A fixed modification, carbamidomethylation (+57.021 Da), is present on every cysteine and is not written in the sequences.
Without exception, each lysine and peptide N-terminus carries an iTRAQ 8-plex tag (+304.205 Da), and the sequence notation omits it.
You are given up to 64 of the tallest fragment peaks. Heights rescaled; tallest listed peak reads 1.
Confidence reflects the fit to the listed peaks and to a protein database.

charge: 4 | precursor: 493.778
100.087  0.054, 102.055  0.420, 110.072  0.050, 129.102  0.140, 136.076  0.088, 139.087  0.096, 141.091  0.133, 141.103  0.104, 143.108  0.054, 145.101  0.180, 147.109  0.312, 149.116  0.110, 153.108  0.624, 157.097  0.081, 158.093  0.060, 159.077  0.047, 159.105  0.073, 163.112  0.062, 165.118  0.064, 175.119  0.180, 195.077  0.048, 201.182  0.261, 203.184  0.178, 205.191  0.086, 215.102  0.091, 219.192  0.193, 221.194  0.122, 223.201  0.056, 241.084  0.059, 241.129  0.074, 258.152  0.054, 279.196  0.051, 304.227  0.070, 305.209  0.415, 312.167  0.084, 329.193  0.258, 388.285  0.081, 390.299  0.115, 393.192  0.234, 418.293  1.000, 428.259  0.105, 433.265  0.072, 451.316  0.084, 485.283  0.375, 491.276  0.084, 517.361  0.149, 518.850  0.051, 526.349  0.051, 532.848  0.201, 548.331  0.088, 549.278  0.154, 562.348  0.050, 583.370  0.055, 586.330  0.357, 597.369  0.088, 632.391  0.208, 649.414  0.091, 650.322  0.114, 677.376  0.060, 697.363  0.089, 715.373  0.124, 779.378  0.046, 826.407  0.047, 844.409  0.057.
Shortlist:
1) LVDKEETGVAM[Oxidation]R - confident, 99%
Mods: oxidation on M11; Formula: C70[13C]14H146N22[15N]2O27S; Calculated monoisotopic mass: 1971.0920 Da; Bonds covered: 9 of 11; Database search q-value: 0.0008; Neutral mass: 1971.083 Da; Order not shown by the fragments: G8-V9, A10-M11
Peak annotations:
b1 418.293
imm E 102.055
whole tag 305.209
y5-64 485.283
y6-64 586.330
y3-64 329.193
y3 393.192
b3 632.391
b4^2+ 532.848
y1 175.119
y5 549.278
b2 517.361
y7-64 715.373
a1 390.299
y6 650.322
y4-64 428.259
b5^2+ 597.369
y1-17 158.093
int. DKE 677.376
y8-64 844.409
y7 779.378

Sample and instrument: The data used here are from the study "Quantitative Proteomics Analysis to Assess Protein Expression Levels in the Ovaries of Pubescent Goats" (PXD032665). The sample comes from Capra hircus. The sample: strain: Anhui white goat; material: ovary; itraq mix: prepubertal and pubertal ovaries. The peptides come from proteins digested with trypsin. Instrument | Q Exactive HF.